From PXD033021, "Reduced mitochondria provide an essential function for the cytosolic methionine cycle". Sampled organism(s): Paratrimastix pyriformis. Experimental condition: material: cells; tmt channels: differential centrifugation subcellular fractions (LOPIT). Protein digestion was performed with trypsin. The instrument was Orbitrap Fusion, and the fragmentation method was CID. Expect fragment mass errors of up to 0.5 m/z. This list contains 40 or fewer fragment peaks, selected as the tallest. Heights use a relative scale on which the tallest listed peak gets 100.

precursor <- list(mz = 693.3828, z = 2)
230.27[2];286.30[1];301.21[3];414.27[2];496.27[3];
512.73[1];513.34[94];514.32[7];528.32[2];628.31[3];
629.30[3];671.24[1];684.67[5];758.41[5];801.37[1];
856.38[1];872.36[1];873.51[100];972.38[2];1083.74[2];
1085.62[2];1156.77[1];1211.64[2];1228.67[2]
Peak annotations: 513.34 is y4, 628.31 is y5, 972.38 is y8, 1085.62 is y9, 301.21 is b1, 414.27 is b2, 528.32 is b3, 758.41 is b5, 873.51 is b6, 1211.64 is b9, 496.27 is y4-NH3, 856.38 is b6-NH3, 514.32 is y4 M+1
ID: (tmt)-AINTEDPIQR
Assignment confidence: secure, 99%
Chemical formula: C56[13C]4H101N16[15N]O20
Precursor mass error: -0.2 ppm
Share of listed intensity explained: 92%
Protein match: Oxysterol-binding protein-related protein 8 (PAPYR_5827, A0ABQ8UJ28)
Residues: 115-124
Taxon: Paratrimastix pyriformis
Measured neutral mass: 1384.751 Da
Order taken from the database: T4-E5, P7-Q9